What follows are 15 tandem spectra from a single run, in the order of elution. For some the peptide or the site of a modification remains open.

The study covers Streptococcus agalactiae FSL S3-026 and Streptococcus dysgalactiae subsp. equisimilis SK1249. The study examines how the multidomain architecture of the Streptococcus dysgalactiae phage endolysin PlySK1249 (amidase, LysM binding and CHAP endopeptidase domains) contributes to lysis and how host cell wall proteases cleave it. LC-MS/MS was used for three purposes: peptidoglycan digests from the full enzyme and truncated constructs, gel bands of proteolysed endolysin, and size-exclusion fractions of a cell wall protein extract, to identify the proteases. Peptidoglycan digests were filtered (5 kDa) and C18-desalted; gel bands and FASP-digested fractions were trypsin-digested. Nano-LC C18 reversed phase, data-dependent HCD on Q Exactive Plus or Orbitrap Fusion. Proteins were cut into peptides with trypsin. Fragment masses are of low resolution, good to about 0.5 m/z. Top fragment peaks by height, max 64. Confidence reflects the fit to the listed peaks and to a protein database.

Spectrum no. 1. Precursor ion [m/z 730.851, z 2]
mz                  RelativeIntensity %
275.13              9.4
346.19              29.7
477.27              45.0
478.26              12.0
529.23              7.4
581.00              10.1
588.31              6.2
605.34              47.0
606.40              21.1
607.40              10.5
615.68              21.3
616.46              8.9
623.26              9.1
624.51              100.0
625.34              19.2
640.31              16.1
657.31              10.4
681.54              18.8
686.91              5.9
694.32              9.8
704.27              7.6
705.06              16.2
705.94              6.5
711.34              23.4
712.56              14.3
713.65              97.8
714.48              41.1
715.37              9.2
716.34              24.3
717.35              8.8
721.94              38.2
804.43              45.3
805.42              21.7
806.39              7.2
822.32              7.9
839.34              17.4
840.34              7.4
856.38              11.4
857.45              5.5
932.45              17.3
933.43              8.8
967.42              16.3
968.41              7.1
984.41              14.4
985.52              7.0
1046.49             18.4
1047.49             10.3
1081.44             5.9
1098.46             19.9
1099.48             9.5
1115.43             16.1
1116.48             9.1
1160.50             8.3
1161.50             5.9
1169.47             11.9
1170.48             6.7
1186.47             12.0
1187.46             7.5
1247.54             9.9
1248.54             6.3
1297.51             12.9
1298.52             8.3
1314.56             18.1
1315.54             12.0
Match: VNSNNQAQQMAQK
Confidence in the match: confident, 99%
What each peak is:
275.13,y2
346.19,y3
477.27,y4
605.34,y5
804.43,y7
932.45,y8
1046.49,y9
1160.50,y10
581.00,y10²⁺
1247.54,y11
624.51,y11²⁺
681.54,y12²⁺
529.23,b5
657.31,b6
856.38,b8
984.41,b9
1115.43,b10
1186.47,b11
1314.56,b12
588.31,y5-NH3
716.34,y6-NH3
640.31,b6-NH3
711.34,b7-NH3
839.34,b8-NH3
967.42,b9-NH3
1098.46,b10-NH3
1169.47,b11-NH3
1297.51,b12-NH3
721.94,precursor-H2O²⁺
478.26,y4 isotope
606.40,y5 isotope
717.35,y6-NH3 isotope
805.42,y7 isotope
840.34,b8-NH3 isotope
857.45,b8 isotope
933.43,y8 isotope
968.41,b9-NH3 isotope
985.52,b9 isotope
1047.49,y9 isotope
1099.48,b10-NH3 isotope
1116.48,b10 isotope
1161.50,y10 isotope
1170.48,b11-NH3 isotope
1187.46,b11 isotope
1248.54,y11 isotope
1298.52,b12-NH3 isotope
1315.54,b12 isotope

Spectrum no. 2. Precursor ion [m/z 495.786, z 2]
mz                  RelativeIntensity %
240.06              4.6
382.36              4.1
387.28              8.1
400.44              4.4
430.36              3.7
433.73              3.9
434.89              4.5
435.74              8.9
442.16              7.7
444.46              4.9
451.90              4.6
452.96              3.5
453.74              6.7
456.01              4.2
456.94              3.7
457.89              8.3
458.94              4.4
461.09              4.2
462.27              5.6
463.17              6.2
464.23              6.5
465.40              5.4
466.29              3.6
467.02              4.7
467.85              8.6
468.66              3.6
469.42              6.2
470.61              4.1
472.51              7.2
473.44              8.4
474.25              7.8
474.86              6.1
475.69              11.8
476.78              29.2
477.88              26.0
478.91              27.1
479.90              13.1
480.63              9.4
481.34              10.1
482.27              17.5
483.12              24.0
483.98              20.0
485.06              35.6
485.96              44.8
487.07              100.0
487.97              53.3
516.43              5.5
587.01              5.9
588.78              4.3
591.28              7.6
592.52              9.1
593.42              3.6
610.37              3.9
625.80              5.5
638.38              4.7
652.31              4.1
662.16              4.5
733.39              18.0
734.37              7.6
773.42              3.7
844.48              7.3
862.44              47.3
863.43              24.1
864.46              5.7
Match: KEAAPLYAK
Confidence in the match: confident, 99%
What each peak is:
591.28,y5
733.39,y7
862.44,y8
610.37,b6
773.42,b7
387.28,b7²⁺
240.06,b2-H2O
487.07,precursor-H2O²⁺
734.37,y7 isotope
863.43,y8 isotope

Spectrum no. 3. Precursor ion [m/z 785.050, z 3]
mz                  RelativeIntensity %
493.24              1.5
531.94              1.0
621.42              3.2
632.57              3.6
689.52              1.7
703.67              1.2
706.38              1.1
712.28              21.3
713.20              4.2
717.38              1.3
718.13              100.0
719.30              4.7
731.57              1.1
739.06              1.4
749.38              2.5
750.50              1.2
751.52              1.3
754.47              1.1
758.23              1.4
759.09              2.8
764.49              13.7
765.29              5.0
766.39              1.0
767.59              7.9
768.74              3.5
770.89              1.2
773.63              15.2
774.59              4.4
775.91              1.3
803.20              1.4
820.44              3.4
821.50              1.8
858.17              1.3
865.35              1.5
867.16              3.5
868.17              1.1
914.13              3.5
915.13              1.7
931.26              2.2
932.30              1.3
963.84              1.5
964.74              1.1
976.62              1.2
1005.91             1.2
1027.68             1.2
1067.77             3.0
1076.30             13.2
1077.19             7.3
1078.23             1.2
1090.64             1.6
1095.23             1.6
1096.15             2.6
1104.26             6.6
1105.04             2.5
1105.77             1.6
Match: TTPQVVNHVNSNNQAQQM[Oxidation]AQK
Confidence in the match: confident, 99%
What each peak is:
621.42,y5
749.38,y6
820.44,y7
632.57,y11²⁺
914.13,y16²⁺
1076.30,y19²⁺
718.13,y19³⁺
767.59,b14²⁺
867.16,b16²⁺
1104.26,b20²⁺
712.28,a7 or y19-NH3³⁺
750.50,y6 isotope
821.50,y7 isotope

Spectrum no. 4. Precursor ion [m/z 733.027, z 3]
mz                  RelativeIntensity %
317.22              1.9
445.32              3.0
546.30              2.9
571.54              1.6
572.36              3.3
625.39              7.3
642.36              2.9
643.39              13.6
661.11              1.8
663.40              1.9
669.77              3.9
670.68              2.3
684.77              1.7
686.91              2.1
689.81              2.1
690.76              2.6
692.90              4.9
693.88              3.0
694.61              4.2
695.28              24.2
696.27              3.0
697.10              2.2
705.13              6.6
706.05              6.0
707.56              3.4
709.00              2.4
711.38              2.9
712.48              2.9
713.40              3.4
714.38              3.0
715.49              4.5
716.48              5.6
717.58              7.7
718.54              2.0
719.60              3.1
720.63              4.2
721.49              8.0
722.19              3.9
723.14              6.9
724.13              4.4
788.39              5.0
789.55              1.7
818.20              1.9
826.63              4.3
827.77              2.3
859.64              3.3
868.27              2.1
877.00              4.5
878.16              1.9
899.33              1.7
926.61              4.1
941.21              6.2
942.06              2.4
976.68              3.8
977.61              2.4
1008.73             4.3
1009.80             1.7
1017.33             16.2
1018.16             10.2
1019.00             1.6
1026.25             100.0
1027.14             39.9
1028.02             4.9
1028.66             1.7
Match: VNHATTTDAQADLANQTQAVK
Confidence in the match: tentative, 50%
What each peak is:
445.32,y4
546.30,y5
788.39,y7
877.00,b17²⁺
1026.25,b20²⁺
1017.33,b20-H2O²⁺
789.55,y7 isotope

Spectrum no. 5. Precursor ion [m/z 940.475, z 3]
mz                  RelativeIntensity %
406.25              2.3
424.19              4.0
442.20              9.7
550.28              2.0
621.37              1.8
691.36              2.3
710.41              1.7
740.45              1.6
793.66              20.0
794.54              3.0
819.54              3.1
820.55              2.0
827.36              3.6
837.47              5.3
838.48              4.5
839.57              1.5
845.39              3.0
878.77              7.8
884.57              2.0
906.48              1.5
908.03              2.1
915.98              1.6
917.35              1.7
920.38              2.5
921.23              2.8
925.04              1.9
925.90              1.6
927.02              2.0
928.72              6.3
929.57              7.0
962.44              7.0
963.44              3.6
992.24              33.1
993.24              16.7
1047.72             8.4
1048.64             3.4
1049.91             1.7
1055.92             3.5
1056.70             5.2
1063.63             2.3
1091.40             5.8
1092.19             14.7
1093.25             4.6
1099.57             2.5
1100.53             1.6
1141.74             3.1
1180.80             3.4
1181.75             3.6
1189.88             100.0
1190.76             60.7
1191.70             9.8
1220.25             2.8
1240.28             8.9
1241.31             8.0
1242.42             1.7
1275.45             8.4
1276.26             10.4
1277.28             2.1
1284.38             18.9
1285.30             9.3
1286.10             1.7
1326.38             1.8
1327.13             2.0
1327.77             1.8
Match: APTATPVAQPASTTNAVAAHPENAGLQPH
Confidence in the match: confident, 99%
What each peak is:
962.44,y9
908.03,y18²⁺
992.24,y20²⁺
1055.92,y21²⁺
1189.88,y24²⁺
793.66,y24³⁺
1240.28,y25²⁺
442.20,b5
837.47,b9
929.57,b20²⁺
1220.25,b26²⁺
1284.38,b27²⁺
691.36,b8-H2O
819.54,b9-H2O
1275.45,y26²⁺ or b27-H2O²⁺
820.55,b9-H2O isotope
963.44,y9 isotope

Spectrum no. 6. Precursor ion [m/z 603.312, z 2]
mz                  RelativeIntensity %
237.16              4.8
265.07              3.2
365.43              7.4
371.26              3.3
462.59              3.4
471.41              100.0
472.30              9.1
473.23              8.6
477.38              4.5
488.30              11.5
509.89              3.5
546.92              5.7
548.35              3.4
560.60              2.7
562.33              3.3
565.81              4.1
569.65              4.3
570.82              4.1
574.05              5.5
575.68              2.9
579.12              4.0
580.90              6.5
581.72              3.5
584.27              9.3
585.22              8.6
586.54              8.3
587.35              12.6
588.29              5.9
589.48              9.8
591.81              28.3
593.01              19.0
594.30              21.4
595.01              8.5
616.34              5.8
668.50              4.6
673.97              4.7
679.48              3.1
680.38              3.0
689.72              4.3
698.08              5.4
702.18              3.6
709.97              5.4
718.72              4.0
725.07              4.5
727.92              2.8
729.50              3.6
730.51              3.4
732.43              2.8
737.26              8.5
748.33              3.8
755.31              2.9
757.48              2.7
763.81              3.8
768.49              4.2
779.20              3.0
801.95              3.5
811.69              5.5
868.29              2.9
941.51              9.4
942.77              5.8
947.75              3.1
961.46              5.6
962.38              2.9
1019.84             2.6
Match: unidentified

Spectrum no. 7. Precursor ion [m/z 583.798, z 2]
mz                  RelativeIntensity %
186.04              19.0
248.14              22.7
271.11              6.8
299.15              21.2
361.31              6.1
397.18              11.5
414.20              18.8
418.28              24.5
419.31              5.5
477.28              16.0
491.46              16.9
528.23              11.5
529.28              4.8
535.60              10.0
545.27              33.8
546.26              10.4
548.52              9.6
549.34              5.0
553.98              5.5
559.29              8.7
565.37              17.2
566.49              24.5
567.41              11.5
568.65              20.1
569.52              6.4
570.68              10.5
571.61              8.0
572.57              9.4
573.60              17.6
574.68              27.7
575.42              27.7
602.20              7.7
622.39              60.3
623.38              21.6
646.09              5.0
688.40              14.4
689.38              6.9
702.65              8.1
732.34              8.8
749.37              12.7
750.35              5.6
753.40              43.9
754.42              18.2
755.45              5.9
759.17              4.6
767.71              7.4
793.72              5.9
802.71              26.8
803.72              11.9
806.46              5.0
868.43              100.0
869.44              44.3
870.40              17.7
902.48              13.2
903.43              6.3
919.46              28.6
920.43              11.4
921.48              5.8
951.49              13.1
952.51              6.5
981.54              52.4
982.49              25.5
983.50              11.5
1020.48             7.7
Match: ANIDMGFGITK
Confidence in the match: confident, 99%
What each peak is:
248.14,y2
361.31,y3
418.28,y4
565.37,y5
622.39,y6
753.40,y7
868.43,y8
981.54,y9
491.46,y9²⁺
548.52,y10²⁺
186.04,b2
299.15,b3
414.20,b4
545.27,b5
602.20,b6
749.37,b7
806.46,b8
919.46,b9
1020.48,b10
397.18,b4-NH3
528.23,b5-NH3
732.34,b7-NH3
902.48,b9-NH3
271.11,a3
574.68,precursor-H2O²⁺
419.31,y4 isotope
529.28,b5-NH3 isotope
546.26,b5 isotope
623.38,y6 isotope
750.35,b7 isotope
754.42,y7 isotope
869.44,y8 isotope
903.43,b9-NH3 isotope
920.43,b9 isotope
982.49,y9 isotope

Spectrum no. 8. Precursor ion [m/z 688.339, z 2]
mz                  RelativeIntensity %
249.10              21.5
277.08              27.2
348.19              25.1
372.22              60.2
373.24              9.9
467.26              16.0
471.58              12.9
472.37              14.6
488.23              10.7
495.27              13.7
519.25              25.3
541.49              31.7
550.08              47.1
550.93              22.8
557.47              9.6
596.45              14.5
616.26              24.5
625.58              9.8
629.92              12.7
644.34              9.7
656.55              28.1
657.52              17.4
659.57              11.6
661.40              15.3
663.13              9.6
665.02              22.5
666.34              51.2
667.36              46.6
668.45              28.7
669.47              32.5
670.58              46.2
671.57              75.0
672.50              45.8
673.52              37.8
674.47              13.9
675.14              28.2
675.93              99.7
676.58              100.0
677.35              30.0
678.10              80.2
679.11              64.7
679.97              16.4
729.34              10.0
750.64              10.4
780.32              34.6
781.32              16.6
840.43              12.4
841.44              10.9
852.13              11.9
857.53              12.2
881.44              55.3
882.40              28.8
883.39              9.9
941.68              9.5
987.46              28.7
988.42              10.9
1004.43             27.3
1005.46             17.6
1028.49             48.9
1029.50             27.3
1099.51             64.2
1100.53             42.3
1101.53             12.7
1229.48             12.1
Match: YLAFTNFM[Oxidation]PQK
Confidence in the match: confident, 99%
What each peak is:
372.22,y3
519.25,y4
666.34,y5
780.32,y6
881.44,y7
1028.49,y8
1099.51,y9
277.08,b2
348.19,b3
495.27,b4
596.45,b5
857.53,b7
1004.43,b8
1229.48,b10
840.43,b7-NH3
987.46,b8-NH3
249.10,a2
467.26,a4
373.24,y3 isotope
781.32,y6 isotope
882.40,y7 isotope
988.42,b8-NH3 isotope
1005.46,b8 isotope
1029.50,y8 isotope
1100.53,y9 isotope

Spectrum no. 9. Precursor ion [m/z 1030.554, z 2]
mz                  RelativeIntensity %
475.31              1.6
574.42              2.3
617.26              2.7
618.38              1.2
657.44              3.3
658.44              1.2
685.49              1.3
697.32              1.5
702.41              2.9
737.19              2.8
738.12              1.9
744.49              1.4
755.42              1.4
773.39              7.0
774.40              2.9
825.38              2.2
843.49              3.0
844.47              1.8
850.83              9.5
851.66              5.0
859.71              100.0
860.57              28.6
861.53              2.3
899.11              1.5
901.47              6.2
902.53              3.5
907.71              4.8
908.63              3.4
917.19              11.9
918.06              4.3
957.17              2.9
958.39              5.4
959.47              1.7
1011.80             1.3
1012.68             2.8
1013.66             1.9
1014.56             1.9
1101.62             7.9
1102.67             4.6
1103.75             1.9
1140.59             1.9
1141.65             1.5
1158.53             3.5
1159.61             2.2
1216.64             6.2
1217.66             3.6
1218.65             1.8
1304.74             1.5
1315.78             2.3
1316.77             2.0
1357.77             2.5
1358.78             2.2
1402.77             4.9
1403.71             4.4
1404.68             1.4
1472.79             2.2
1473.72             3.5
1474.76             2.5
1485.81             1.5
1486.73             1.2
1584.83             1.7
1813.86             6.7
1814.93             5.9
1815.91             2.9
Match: ILDPFASVDSIKAQVNDVK isolated at M+1
Confidence in the match: fairly confident, 90%
What each peak is:
574.42,y5
702.41,y6
773.39,y7
901.47,y8
1101.62,y10
1216.64,y11
1315.78,y12
1402.77,y13
1473.72,y14
859.71,y16²⁺
917.19,y17²⁺
657.44,b6
843.49,b8
958.39,b9
1158.53,b11
1357.77,b13
1485.81,b14
1584.83,b15
1813.86,b17
825.38,b8-H2O
1140.59,b11-H2O
850.83,y16-H2O²⁺ or y16-NH3²⁺
658.44,b6 isotope
774.40,y7 isotope
844.47,b8 isotope
902.53,y8 isotope
959.47,b9 isotope
1102.67,y10 isotope
1141.65,b11-H2O isotope
1159.61,b11 isotope
1217.66,y11 isotope
1316.77,y12 isotope
1358.78,b13 isotope
1403.71,y13 isotope
1474.76,y14 isotope
1486.73,b14 isotope

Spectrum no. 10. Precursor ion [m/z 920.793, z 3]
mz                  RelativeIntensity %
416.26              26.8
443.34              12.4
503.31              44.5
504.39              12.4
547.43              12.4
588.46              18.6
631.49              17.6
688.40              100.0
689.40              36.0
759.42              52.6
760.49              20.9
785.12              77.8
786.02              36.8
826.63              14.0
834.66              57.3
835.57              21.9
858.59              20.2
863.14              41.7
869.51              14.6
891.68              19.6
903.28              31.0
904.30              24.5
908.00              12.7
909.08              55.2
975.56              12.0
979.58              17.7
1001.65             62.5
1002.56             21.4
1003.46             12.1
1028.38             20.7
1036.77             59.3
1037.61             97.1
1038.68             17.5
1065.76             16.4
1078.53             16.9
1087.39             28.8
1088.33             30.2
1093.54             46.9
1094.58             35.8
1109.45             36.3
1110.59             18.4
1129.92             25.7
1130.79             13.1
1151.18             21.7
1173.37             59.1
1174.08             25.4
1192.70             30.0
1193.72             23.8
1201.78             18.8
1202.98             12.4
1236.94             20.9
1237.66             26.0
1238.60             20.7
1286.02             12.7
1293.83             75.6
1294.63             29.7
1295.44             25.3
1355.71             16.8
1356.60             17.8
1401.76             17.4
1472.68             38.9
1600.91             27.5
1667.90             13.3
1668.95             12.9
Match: AVTSTQGSYDVFVNVVGGGYAGQSGAIR
Confidence in the match: confident, 99%
Protein: Small ribosomal subunit protein uS9 (rpsI, Q8E7E4)
What each peak is:
416.26,y4
503.31,y5
631.49,y6
688.40,y7
759.42,y8
979.58,y10
1093.54,y12
547.43,y12²⁺
826.63,y17²⁺
1087.39,y22²⁺
1151.18,y23²⁺
1109.45,b11
1355.71,b13
785.12,b15²⁺
1667.90,b16
834.66,b16²⁺
863.14,b17²⁺
891.68,b18²⁺
1001.65,b20²⁺
1065.76,b22²⁺
1129.92,b23²⁺
1173.37,b24²⁺
1293.83,b27²⁺
1036.77,b21²⁺ or y11
1192.70,y13 or b25-H2O²⁺
1201.78,y24²⁺ or b25²⁺
504.39,y5 isotope
689.40,y7 isotope
760.49,y8 isotope
1094.58,y12 isotope
1110.59,b11 isotope
1356.60,b13 isotope
1668.95,b16 isotope

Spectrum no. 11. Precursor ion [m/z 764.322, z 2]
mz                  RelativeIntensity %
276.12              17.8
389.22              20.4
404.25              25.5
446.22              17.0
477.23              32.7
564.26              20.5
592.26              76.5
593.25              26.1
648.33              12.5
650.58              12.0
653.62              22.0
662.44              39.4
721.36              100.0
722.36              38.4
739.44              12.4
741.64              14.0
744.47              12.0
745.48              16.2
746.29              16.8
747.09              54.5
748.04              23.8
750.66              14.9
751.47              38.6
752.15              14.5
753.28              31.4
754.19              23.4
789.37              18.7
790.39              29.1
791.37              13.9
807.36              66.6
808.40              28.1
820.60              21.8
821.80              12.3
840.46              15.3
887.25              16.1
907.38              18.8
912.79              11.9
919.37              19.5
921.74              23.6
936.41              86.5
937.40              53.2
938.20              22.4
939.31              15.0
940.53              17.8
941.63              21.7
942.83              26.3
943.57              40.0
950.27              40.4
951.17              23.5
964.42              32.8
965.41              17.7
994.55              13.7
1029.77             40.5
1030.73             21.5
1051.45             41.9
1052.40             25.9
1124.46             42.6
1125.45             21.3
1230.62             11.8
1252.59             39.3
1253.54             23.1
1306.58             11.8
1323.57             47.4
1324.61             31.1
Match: SFNQSGWEGMQAW
Confidence in the match: confident, 99%
What each peak is:
276.12,y2
404.25,y3
592.26,y5
721.36,y6
907.38,y7
964.42,y8
1051.45,y9
477.23,b4
564.26,b5
807.36,b7
936.41,b8
1124.46,b10
1252.59,b11
1323.57,b12
789.37,b7-H2O
790.39,b7-NH3
919.37,b8-NH3
1306.58,b12-NH3
593.25,y5 isotope
722.36,y6 isotope
791.37,b7-NH3 isotope
808.40,b7 isotope
937.40,b8 isotope
965.41,y8 isotope
1052.40,y9 isotope
1125.45,b10 isotope
1253.54,b11 isotope
1324.61,b12 isotope

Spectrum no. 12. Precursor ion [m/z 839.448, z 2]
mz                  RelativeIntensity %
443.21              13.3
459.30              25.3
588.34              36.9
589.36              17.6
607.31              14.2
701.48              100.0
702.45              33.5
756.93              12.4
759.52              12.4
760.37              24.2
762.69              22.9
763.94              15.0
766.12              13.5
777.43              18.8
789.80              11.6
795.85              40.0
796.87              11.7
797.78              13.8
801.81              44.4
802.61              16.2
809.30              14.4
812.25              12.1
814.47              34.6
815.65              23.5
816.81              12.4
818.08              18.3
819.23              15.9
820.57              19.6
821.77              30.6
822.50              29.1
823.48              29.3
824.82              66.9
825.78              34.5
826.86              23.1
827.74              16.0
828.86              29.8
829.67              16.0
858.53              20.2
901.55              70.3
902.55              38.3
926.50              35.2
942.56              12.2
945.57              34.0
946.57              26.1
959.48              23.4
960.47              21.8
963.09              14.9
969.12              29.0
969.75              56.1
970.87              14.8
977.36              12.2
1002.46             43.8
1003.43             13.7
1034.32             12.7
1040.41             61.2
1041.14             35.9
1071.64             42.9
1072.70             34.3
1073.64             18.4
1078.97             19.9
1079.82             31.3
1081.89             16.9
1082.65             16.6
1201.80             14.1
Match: YLSNEGLSILENAVR
Confidence in the match: fairly confident, 90%
What each peak is:
459.30,y4
588.34,y5
701.48,y6
814.47,y7
901.55,y8
1071.64,y10
607.31,b5
777.43,b7
760.37,b7-NH3
959.48,b9-H2O
702.45,y6 isotope
815.65,y7 isotope
902.55,y8 isotope
1072.70,y10 isotope

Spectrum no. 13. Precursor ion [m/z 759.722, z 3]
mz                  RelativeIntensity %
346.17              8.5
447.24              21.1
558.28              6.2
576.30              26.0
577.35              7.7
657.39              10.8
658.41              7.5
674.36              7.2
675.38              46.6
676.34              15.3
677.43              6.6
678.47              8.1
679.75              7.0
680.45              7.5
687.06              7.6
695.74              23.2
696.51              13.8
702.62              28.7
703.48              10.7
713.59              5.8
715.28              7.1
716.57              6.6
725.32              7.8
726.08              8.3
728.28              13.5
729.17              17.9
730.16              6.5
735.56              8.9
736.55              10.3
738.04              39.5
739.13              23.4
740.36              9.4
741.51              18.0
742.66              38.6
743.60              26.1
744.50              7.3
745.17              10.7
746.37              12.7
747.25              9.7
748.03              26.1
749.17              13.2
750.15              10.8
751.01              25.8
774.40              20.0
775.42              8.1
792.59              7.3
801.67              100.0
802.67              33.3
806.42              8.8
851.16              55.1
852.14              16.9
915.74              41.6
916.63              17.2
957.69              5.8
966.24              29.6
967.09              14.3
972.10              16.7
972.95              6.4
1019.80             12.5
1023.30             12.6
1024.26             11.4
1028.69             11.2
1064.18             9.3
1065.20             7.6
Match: FVSLELLHEGYDVVVETNGR isolated at M+1
Confidence in the match: fairly confident, 95%
What each peak is:
346.17,y3
675.38,y6
774.40,y7
738.04,y13²⁺
972.10,y17²⁺
702.62,b12²⁺
801.67,b14²⁺
966.24,b17²⁺
1023.30,b18²⁺
657.39,y6-H2O
792.59,b14-H2O²⁺
447.24,y4 or b4
576.30,y5 or b5
851.16,b15²⁺ or y15²⁺
915.74,y16²⁺ or b16²⁺
676.34,y6 isotope
775.42,y7 isotope

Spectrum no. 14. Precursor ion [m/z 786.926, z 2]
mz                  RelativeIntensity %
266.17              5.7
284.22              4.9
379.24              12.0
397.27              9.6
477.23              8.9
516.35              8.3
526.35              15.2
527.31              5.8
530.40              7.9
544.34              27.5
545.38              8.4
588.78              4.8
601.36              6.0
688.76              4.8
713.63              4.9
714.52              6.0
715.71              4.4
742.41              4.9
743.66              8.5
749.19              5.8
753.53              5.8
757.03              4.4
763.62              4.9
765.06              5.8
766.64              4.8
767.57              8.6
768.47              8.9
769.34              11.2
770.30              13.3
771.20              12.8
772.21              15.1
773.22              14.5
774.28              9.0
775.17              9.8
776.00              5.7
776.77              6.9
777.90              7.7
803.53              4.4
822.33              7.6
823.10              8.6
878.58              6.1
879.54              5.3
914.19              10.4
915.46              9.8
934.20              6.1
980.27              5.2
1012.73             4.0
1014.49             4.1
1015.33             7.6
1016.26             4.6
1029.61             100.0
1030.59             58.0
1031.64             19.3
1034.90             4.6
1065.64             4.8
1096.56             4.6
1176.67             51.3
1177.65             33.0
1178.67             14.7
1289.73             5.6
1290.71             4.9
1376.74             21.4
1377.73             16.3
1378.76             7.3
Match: PVSIFPENLVGSWK
Confidence in the match: fairly confident, 90%
What each peak is:
477.23,y4
803.53,y7
1029.61,y9
1176.67,y10
588.78,y10²⁺
1289.73,y11
1376.74,y12
284.22,b3
397.27,b4
544.34,b5
770.30,b7
1096.56,b10
915.46,y8-NH3
266.17,b3-H2O
379.24,b4-H2O
526.35,b5-H2O
516.35,a5
742.41,a7
777.90,precursor-H2O²⁺
545.38,b5 isotope
1030.59,y9 isotope
1177.65,y10 isotope
1290.71,y11 isotope
1377.73,y12 isotope

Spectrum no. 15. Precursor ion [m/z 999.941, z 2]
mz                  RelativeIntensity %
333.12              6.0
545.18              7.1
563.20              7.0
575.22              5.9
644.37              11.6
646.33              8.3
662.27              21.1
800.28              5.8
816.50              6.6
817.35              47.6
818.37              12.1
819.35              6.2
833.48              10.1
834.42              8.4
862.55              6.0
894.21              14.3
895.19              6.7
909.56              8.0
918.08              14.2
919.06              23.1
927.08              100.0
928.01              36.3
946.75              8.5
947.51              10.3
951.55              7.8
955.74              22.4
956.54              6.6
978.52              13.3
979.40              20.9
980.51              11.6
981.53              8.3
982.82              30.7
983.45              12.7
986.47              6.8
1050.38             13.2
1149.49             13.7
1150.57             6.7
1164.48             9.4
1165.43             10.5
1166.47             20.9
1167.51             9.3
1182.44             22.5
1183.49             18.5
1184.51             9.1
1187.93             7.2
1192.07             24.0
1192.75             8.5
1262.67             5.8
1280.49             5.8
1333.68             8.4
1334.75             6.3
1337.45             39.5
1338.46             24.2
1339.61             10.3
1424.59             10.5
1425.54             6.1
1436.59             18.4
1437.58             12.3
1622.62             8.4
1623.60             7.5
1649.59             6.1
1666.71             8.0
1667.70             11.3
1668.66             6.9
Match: SMASWVGNYWGNANQWGA
Confidence in the match: fairly confident, 90%
What each peak is:
333.12,y3
575.22,y5
646.33,y6
817.35,y8
1166.47,y10
1280.49,y11
1337.45,y12
1436.59,y13
1622.62,y14
563.20,b5
662.27,b6
833.48,b8
1182.44,b10
1424.59,b13
1666.71,b15
800.28,y8-NH3
986.47,y9-NH3
1149.49,y10-NH3
545.18,b5-H2O
644.37,b6-H2O
816.50,b8-NH3
979.40,b9-NH3
1164.48,b10-H2O
1165.43,b10-NH3
1649.59,b15-NH3
818.37,y8 isotope
980.51,b9-NH3 isotope
1150.57,y10-NH3 isotope
1167.51,y10 isotope
1183.49,b10 isotope
1338.46,y12 isotope
1425.54,b13 isotope
1437.58,y13 isotope
1623.60,y14 isotope